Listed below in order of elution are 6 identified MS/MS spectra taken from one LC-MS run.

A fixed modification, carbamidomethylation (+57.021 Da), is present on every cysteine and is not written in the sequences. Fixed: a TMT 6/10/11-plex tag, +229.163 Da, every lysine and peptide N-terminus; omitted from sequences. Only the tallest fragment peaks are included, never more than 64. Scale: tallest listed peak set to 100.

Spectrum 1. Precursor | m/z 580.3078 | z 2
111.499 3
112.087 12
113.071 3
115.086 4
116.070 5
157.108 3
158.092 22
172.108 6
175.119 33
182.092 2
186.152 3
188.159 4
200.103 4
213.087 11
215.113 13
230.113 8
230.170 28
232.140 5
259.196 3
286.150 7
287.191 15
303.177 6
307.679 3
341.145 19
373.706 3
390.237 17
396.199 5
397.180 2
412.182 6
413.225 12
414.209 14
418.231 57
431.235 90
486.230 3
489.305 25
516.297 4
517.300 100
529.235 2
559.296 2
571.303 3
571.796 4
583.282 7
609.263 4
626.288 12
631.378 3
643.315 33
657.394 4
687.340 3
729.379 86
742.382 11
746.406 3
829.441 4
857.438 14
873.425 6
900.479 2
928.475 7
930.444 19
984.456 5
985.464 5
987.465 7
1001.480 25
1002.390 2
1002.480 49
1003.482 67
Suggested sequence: GMVPDQAGR (very high)
Modifications: only the fixed ones; Explained intensity: 73%; Organism: Mus musculus
Fragment matches: {"112.09": "immonium R-NH3", "157.11": "y1-H2O+", "158.09": "y1-NH3+", "172.11": "QA-CO internal", "175.12": "y1+", "200.10": "QA internal", "213.09": "PD internal", "215.11": "y2-NH3+", "230.17": "whole tag", "232.14": "y2+", "259.20": "a1+", "286.15": "y3-NH3+", "287.19": "b1+", "303.18": "y3+", "341.15": "PDQ internal", "390.24": "a2+", "412.18": "PDQA internal", "413.23": "y4-H2O+", "414.21": "y4-NH3+", "418.23": "b2+", "431.24": "y4+", "489.31": "a3+", "517.30": "b3+", "529.24": "y5-NH3+", "571.30": "precursor-H2O++", "571.80": "precursor-NH3++", "626.29": "y6-NH3+", "643.32": "y6+", "729.38": "b5+", "742.38": "y7+", "829.44": "a6+", "857.44": "b6+", "873.43": "y8+", "900.48": "a7+", "928.48": "b7+"}

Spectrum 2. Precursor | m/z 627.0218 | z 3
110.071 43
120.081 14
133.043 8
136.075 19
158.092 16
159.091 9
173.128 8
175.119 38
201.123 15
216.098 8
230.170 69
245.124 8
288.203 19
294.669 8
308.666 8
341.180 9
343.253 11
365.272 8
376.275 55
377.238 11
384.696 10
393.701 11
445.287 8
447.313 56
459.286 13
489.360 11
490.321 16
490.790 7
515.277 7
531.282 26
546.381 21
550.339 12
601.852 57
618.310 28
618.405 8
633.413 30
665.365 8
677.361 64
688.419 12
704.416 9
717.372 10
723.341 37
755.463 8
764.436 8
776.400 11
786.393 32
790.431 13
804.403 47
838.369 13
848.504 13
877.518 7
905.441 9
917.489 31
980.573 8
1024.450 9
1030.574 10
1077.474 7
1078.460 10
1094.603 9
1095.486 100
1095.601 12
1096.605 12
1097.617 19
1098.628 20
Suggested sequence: KGICVADPYEIR (high)
Modifications: only the fixed ones; Explained intensity: 26%; Organism: Mus musculus
Fragment matches: {"133.04": "immonium C(cam)", "136.08": "immonium Y", "158.09": "y1-NH3+", "175.12": "y1+", "230.17": "whole tag", "288.20": "y2+", "459.29": "b4++", "601.85": "b7++", "618.31": "y10++", "677.36": "y5+"}

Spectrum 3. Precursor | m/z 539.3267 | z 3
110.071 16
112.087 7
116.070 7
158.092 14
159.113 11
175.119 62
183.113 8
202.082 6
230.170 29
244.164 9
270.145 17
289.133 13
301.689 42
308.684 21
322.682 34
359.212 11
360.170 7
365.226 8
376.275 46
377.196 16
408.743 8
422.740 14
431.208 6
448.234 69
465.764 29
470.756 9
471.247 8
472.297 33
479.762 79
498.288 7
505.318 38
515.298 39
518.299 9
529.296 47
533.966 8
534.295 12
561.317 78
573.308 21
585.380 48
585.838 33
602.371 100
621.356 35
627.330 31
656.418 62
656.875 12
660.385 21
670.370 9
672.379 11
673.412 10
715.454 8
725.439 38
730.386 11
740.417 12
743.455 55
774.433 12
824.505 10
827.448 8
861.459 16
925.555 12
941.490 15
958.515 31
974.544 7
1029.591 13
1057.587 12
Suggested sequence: ELLASVTAPEK (very high)
Modifications: only the fixed ones; Explained intensity: 36%; Organism: Mus musculus
Fragment matches: {"230.17": "whole tag", "270.15": "TAP internal", "301.69": "y3++", "359.21": "b1+", "376.28": "y1+", "472.30": "b2+", "505.32": "y2+", "585.38": "b3+", "602.37": "y3+", "656.42": "b4+", "673.41": "y4+", "715.45": "a5+", "725.44": "b5-H2O+", "743.46": "b5+", "824.51": "b6-H2O+", "925.56": "b7-H2O+"}

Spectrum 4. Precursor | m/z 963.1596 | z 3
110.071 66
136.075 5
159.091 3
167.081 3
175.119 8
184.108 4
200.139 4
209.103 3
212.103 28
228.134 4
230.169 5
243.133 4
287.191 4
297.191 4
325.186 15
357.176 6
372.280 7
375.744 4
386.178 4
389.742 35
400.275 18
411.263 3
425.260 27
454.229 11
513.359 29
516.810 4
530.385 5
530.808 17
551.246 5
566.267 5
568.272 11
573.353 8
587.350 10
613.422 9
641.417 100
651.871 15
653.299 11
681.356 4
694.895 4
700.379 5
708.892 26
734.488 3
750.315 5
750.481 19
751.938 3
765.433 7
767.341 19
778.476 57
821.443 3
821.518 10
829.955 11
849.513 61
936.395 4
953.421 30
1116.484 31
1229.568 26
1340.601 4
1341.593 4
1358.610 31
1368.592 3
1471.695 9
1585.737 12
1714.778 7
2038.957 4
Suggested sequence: GIIQHAPNLENIELYWNSYNNR (very high)
Modifications: only the fixed ones; Explained intensity: 94%; Organism: Mus musculus
Fragment matches: {"110.07": "immonium H", "136.08": "immonium Y", "159.09": "immonium W", "175.12": "y1+", "184.11": "PN-CO internal", "200.14": "NL-CO internal", "209.10": "HA internal", "212.10": "PN internal", "228.13": "NL internal", "230.17": "whole tag", "243.13": "LE internal", "287.19": "b1+", "325.19": "PNL internal", "357.18": "NLE internal", "372.28": "a2+", "386.18": "y3-NH3+", "389.74": "b5++", "400.28": "b2+", "425.26": "b6++", "454.23": "PNLE internal", "513.36": "b3+", "530.81": "b8++", "566.27": "y4+", "568.27": "PNLEN internal", "587.35": "b9++", "613.42": "a4+", "641.42": "b4+", "651.87": "b10++", "653.30": "y5+", "681.36": "PNLENI internal", "700.38": "b11-NH3++", "708.89": "b11++", "750.32": "y6-NH3+", "750.48": "a5+", "765.43": "b12++", "767.34": "y6+", "778.48": "b5+", "821.44": "b13-NH3++", "821.52": "a6+", "829.96": "b13++", "849.51": "b6+", "936.40": "y7-NH3+", "953.42": "y7+", "1116.48": "y8+", "1229.57": "y9+", "1340.60": "y10-H2O+", "1341.59": "y10-NH3+", "1358.61": "y10+", "1471.70": "y11+", "1585.74": "y12+", "1714.78": "y13+", "2038.96": "y16+"}

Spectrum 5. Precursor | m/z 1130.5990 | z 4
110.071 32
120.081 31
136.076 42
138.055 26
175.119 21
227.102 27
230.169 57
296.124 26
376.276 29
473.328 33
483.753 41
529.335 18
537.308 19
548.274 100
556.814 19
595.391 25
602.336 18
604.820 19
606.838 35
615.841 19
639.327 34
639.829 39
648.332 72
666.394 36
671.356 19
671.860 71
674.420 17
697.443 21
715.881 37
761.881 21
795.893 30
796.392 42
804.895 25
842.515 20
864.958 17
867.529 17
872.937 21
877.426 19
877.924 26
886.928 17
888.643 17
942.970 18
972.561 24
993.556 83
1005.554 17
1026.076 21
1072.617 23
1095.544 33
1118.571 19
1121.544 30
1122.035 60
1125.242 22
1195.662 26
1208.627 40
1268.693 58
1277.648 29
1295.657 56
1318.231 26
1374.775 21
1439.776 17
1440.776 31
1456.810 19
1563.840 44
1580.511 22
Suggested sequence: WLHGNEELSPESYLVFEPLKEPGEGATTYLVTSVLR (high)
Modifications: only the fixed ones; Explained intensity: 58%
Fragment matches: {"110.07": "immonium H", "120.08": "immonium F", "136.08": "immonium Y", "175.12": "y1+", "227.10": "PE internal", "230.17": "whole tag", "483.75": "b6++", "529.34": "b2+", "548.27": "b7++", "604.82": "b8++", "639.33": "b9-H2O++", "639.83": "b9-H2O++ iso1", "648.33": "b9++", "666.39": "b3+", "674.42": "y6+", "697.44": "EPLK internal", "795.89": "b12-H2O++", "796.39": "b12-H2O++ iso1", "804.90": "b12++", "877.43": "b13-H2O++", "877.92": "b13-NH3++", "942.97": "b14++", "1095.54": "b7+", "1121.54": "b17-H2O++", "1122.04": "b17-NH3++", "1208.63": "b8+", "1268.69": "y21++", "1277.65": "b9-H2O+", "1295.66": "b9+", "1318.23": "y22++", "1374.78": "y23++", "1563.84": "y15+"}

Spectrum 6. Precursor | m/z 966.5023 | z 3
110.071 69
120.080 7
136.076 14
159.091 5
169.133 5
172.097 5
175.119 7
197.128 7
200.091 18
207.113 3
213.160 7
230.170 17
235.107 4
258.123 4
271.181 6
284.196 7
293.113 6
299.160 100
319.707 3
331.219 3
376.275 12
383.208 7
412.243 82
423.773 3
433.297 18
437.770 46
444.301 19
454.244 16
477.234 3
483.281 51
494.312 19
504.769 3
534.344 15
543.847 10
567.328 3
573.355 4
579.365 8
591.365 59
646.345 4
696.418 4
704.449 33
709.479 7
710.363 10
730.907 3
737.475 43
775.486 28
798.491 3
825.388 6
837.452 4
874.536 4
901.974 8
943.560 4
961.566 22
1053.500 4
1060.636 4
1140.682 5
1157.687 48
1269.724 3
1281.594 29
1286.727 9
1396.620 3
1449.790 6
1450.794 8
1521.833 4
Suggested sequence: TLPPVHLVACALDPMLDDSVMFAR (very high)
Modifications: only the fixed ones; Explained intensity: 32%; Organism: Mus musculus
Fragment matches: {"110.07": "immonium H", "120.08": "immonium F", "175.12": "y1+", "230.17": "whole tag", "284.20": "LVA internal", "331.22": "b1+", "437.77": "b6++", "444.30": "b2+", "494.31": "b7++", "543.85": "b8++", "579.37": "b9++", "709.48": "a5+", "710.36": "y6+", "737.48": "b5+", "825.39": "y7+", "874.54": "b6+", "1053.50": "y9+", "1281.59": "y11+", "1396.62": "y12+"}

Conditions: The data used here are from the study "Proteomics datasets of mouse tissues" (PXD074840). The sample material stems from Mus musculus. Tissue-resolved proteome and N-glycoproteome atlas of adult male and female C57BL/6N mice across many tissues. Each tissue was analysed as a TMT 11-plex set of five males and five females plus a pooled reference. Recorded for this sample: strain: C57BL/6N; sex: male and female mixed in TMT set. Digestion was done with trypsin. MS instrument: Orbitrap Exploris 240 | fragmentation: HCD.